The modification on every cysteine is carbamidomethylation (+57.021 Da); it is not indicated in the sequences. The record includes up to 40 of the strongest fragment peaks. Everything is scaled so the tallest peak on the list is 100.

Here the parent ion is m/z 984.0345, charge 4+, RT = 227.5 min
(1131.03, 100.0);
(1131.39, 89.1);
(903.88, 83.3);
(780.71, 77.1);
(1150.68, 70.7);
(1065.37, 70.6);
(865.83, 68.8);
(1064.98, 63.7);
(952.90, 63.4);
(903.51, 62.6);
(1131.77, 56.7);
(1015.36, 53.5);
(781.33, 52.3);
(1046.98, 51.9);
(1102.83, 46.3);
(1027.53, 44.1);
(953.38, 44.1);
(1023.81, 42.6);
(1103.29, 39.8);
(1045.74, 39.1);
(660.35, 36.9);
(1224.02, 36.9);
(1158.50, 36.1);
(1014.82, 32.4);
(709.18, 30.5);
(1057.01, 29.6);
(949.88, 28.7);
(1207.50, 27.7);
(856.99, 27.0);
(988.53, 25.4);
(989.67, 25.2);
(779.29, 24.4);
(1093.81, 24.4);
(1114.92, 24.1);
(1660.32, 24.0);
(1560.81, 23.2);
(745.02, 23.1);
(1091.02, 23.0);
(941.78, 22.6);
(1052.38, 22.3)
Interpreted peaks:
1131.03 → y22^2
1064.98 → b21^2
903.51 → y17^2
1015.36 → b20^2
1102.83 → y21^2
988.53 → y19^2 or y9-NH3
779.29 → y7
1093.81 → y21-H2O^2
745.02 → b14^2
Top candidate: QVYLNVGNFLLGVAALGLDAVPIEGFDAAILDAEFGLK - toss-up

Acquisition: Organism of origin: Escherichia coli. Recorded for this sample: material: cells. The protease here was trypsin. Analysis was carried out on LTQ Orbitrap Elite. Low-resolution MS/MS; allow 0.5 m/z on fragment masses.